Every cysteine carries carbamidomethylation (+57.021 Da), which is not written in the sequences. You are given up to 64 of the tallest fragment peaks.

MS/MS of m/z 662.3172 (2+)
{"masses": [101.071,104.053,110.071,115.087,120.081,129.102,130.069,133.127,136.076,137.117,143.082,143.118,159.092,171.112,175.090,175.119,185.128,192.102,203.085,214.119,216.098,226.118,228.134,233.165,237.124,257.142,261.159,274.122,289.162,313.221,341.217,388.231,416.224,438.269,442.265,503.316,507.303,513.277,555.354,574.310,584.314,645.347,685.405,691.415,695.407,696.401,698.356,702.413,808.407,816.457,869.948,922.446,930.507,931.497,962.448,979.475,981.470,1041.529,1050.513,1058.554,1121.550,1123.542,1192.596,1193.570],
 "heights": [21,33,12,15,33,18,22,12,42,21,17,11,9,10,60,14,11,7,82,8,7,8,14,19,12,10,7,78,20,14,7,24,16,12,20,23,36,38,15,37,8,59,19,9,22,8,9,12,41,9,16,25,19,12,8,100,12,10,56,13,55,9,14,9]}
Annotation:
mz,ion
175.119,y1 +R
289.162,y2 +N
388.231,y3 +V
574.310,y4 +W
645.347,y5 +A
808.407,y6 +Y
922.446,y7 +N
979.475,y8 +G
1050.513,y9 +A
1121.550,y10 +A
1192.596,y11 +A
203.085,b2 +MA
274.122,b3 +A
962.448,y8-NH3
175.090,a2
115.087,AA-CO internal
143.082,AA internal
214.119,VN internal
104.053,imm(M)
136.076,imm(Y)
159.092,imm(W)
Rank 1: MAAAGNYAWVNR, probability 0.99
Mass error: +0.6 ppm; Intensity explained: 56%; From protein: RNA-splicing ligase RtcB homolog (RTCB, Q9Y3I0); Protein positions: 310-321; Precursor neutral mass: 1322.620 Da

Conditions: Species: Homo sapiens. Conditions of this sample: extract: whole proteome; method: triplex SILAC (light/medium/heavy), basic reversed-phase fractionation, Q Exactive; silac mix: light DMSO, medium lenalidomide 1 uM, heavy lenalidomide 10 uM; fraction: 07. Dissociation method: HCD.